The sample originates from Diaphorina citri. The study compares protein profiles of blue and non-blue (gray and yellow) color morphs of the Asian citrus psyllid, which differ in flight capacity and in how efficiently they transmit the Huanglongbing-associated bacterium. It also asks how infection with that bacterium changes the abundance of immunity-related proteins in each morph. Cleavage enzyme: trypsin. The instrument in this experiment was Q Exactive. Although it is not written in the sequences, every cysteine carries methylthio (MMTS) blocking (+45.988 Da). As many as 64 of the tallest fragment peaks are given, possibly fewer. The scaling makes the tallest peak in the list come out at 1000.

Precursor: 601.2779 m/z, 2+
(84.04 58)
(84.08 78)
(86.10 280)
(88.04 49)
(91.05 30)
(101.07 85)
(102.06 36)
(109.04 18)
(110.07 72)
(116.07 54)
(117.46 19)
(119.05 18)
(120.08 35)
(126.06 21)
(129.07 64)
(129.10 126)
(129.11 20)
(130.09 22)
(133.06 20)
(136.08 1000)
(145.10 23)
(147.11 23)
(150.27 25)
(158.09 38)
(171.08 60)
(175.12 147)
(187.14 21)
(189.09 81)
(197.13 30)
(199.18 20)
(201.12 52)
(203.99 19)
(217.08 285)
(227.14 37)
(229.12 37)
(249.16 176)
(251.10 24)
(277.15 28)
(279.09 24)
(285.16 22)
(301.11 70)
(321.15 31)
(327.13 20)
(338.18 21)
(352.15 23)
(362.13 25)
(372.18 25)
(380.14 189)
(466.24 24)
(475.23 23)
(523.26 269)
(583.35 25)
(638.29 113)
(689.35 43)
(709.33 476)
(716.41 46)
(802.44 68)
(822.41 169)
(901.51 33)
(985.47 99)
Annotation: 175.12 -> y(1), 338.18 -> y(2), 466.24 -> y(4), 523.26 -> y(5), 638.29 -> y(6), 709.33 -> y(7), 822.41 -> y(8), 985.47 -> y(9), 217.08 -> b(2), 380.14 -> b(3), 158.09 -> y(1)-NH3, 321.15 -> y(2)-NH3, 362.13 -> b(3)-H2O, 189.09 -> a(2), 352.15 -> a(3), 101.07 -> internal GA-CO, 129.07 -> internal GA, 249.16 -> internal YI-CO, 277.15 -> internal YI, 301.11 -> internal DGAG, 86.10 -> imm. L/I, 88.04 -> imm. D, 136.08 -> imm. Y
Sequence: TDYIADGAGYR - high, 99%
Monoisotopic mass: 1200.5411 Da
Bond coverage: 8 of 10
Residues whose order the peaks leave open: T1-D2, A8-G9